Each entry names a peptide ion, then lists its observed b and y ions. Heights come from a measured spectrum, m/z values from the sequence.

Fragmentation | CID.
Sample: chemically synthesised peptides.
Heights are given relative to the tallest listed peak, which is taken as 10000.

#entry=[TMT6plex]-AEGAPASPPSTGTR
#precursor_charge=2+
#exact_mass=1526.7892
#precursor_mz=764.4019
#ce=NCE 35
301.2073 (1100) = b1
333.1881 (100) = y3
430.2499 (2800) = b2
434.2358 (200) = y4
487.2714 (3201) = b3
521.2678 (200) = y5
558.3085 (7798) = b4
618.3206 (600) = y6
655.3613 (1000) = b5
715.3734 (4199) = y7
726.3984 (1899) = b6
802.4053 (1200) = y8
813.4304 (4600) = b7
873.4424 (400) = y9
910.4832 (200) = b8
970.4952 (10000) = y10
1041.5323 (800) = y11
1094.5680 (300) = b10
1098.5538 (3999) = y12
1195.6156 (200) = b11
1227.5964 (1700) = y13
1252.6371 (100) = b12
1353.6848 (700) = b13
$$$$

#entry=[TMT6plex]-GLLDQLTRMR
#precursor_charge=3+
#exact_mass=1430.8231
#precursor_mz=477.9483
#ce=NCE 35
175.1190 (400) = y1
231.6339 (400) = y3++
287.1917 (100) = b1
306.1594 (300) = y2
338.6998 (100) = y5++
400.2757 (800) = b2
402.7291 (5698) = y6++
460.2426 (10000) = y7++
462.2606 (200) = y3
513.3598 (800) = b3
563.3082 (800) = y4
563.8427 (300) = b8++
573.3266 (100) = y9++
628.3867 (4700) = b4
629.3630 (2100) = b9++
756.4453 (500) = b5
$$$$

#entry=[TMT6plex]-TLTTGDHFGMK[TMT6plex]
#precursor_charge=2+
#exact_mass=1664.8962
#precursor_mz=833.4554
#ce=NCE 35
331.2179 (1000) = b1
376.2757 (1400) = y1
444.3019 (1200) = b2
478.2560 (100) = b7++
507.3162 (800) = y2
545.3496 (1300) = b3
561.2842 (100) = y8++
564.3377 (3701) = y3
580.3009 (300) = b9++
611.8080 (300) = y9++
645.8211 (200) = b10++
646.3973 (800) = b4
668.3500 (500) = y10++
703.4188 (600) = b5
711.4061 (3101) = y4
818.4457 (10000) = b6
848.4650 (9800) = y5
955.5046 (1801) = b7
963.4919 (600) = y6
1020.5134 (1700) = y7
1102.5730 (1200) = b8
1121.5610 (1700) = y8
1159.5945 (500) = b9
1222.6088 (1600) = y9
1290.6350 (900) = b10
1335.6929 (800) = y10
$$$$

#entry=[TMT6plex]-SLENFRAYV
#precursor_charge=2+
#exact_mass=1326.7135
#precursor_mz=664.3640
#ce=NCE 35
281.1496 (526) = y2
317.2022 (1053) = b1
430.2863 (1053) = b2
449.7245 (1316) = y7++
488.7743 (4211) = b6++
506.2665 (2106) = y8++
508.2878 (789) = y4
524.2928 (1053) = b7++
559.3289 (3157) = b3
605.8245 (10000) = b8++
655.3562 (1316) = y5
673.3718 (2106) = b4
769.3992 (2632) = y6
820.4402 (1053) = b5
898.4418 (1053) = y7
1011.5258 (1578) = y8
$$$$

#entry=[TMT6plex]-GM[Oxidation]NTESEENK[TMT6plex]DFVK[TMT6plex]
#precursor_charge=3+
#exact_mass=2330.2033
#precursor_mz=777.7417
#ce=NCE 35
376.2757 (2500) = y1
604.8738 (5000) = y6++
622.4125 (7500) = y3
669.3951 (5000) = y7++
855.4062 (10000) = b11++
978.4747 (2500) = b13++
$$$$

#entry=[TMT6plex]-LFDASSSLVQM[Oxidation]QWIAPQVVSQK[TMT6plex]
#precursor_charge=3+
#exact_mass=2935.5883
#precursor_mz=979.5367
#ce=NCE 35
343.2543 (900) = b1
345.7210 (200) = y4++
376.2757 (2300) = y1
395.2552 (200) = y5++
459.2845 (200) = y6++
490.3227 (700) = b2
504.3343 (700) = y2
507.8109 (2300) = y7++
543.3295 (1100) = y8++
591.3663 (2400) = y3
599.8715 (400) = y9++
605.3496 (400) = b3
676.3867 (800) = b4
690.4348 (1700) = y4
692.9111 (1100) = y10++
756.9404 (900) = y11++
763.4188 (1200) = b5
789.5032 (1600) = y5
830.4581 (900) = y12++
850.4508 (1100) = b6
894.4874 (2100) = y13++
917.5618 (1899) = y6
937.4828 (2100) = b7
944.0216 (2300) = y14++
1000.5637 (600) = y15++
1014.6145 (10000) = y7
1044.0797 (400) = y16++
1050.5669 (1400) = b8
1085.6516 (7202) = y8
1087.5957 (1100) = y17++
1131.1117 (600) = y18++
1149.6353 (3101) = b9
1166.6302 (500) = y19++
1198.7357 (2600) = y9
1224.1437 (700) = y20++
1277.6938 (1000) = b10
1297.6780 (500) = y21++
1384.8149 (600) = y10
1424.7292 (600) = b11
1512.8735 (100) = y11
1552.7878 (700) = b12
1659.9089 (100) = y12
1738.8672 (200) = b13
1851.9513 (700) = b14
1922.9884 (1000) = b15
$$$$

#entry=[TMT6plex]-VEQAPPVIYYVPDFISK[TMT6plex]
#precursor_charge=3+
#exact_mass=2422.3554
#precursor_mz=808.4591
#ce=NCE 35
376.2757 (1801) = y1
463.3078 (2500) = y2
468.2736 (2300) = y6++
517.8078 (400) = y7++
576.3918 (1300) = y3
586.3398 (100) = b3
599.3395 (300) = y8++
657.3769 (500) = b4
680.8712 (300) = y9++
723.4603 (300) = y4
737.4132 (100) = y10++
754.4297 (200) = b5
786.9474 (700) = y11++
838.4872 (200) = y5
935.5400 (10000) = y6
950.5508 (500) = b7
1034.6084 (700) = y7
1063.6349 (800) = b8
1197.6716 (300) = y8
1226.6982 (300) = b9
1389.7616 (300) = b10
1488.8300 (2200) = b11
$$$$

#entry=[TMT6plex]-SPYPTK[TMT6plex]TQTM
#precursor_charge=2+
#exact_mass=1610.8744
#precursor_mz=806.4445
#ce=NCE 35
251.1060 (100) = y2
317.2022 (4099) = b1
379.1646 (100) = y3
414.2550 (200) = b2
518.2889 (1600) = y7++
566.8420 (2500) = b6++
577.3184 (3601) = b3
599.8206 (400) = y8++
617.3658 (2400) = b7++
648.3470 (2300) = y9++
674.3711 (700) = b4
681.3951 (4399) = b8++
731.9189 (6499) = b9++
775.4188 (6401) = b5
837.4702 (900) = y5
938.5178 (800) = y6
1035.5706 (8599) = y7
1132.6766 (700) = b6
1198.6339 (900) = y8
1233.7244 (300) = b7
1295.6866 (10000) = y9
$$$$

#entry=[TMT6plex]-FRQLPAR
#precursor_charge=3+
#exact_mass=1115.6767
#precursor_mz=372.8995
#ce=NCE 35
172.1080 (900) = y3++
175.1190 (3601) = y1
246.1561 (1700) = y2
267.1735 (5298) = b2++
292.6794 (200) = y5++
331.2028 (3201) = b3++
343.2088 (10000) = y3
377.2386 (1000) = b1
387.7448 (2700) = b4++
436.2712 (3301) = b5++
456.2929 (2400) = y4
471.7898 (6899) = b6++
533.3397 (1100) = b2
584.3515 (2200) = y5
774.4824 (100) = b4
$$$$

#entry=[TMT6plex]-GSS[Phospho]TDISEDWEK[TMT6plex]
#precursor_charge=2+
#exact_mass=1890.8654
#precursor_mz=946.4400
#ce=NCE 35
287.1917 (400) = b1
374.2237 (400) = b2
376.2757 (6299) = y1
505.3183 (1100) = y2
511.7532 (200) = y6++
541.2220 (900) = b3
568.2953 (200) = y7++
625.8087 (100) = y8++
642.2697 (1100) = b4
676.3326 (500) = y9++
691.3976 (10000) = y3
757.2967 (4900) = b5
759.8318 (7598) = y10++
803.3478 (500) = y11++
806.4246 (2400) = y4
870.3807 (3601) = b6
935.4672 (600) = y5
1022.4992 (3301) = y6
1086.4553 (1000) = b8
1135.5833 (4399) = y7
1201.4823 (3701) = b9
1250.6102 (900) = y8
1351.6578 (2000) = y9
1387.5616 (300) = b10
1516.6042 (1200) = b11
1518.6562 (1000) = y10
1605.6882 (100) = y11
$$$$

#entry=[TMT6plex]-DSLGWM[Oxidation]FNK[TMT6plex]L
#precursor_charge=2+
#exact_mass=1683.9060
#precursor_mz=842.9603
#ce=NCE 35
345.1971 (3333) = b1
545.3132 (3333) = b3
602.3347 (3333) = b4
750.4711 (3333) = y4
777.4130 (10000) = b9++
788.4140 (6665) = b5
1140.6073 (3333) = y7
1340.7234 (3333) = y9
$$$$

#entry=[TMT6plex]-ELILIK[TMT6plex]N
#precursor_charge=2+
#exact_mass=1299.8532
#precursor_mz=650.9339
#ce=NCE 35
358.7470 (100) = y4++
359.2128 (1801) = b1
471.8311 (300) = y6++
472.2969 (2300) = b2
490.3187 (1700) = y2
585.3809 (10000) = b3
603.4027 (1500) = y3
698.4650 (2400) = b4
716.4868 (2400) = y4
811.5491 (1899) = b5
829.5709 (1500) = y5
942.6549 (1300) = y6
$$$$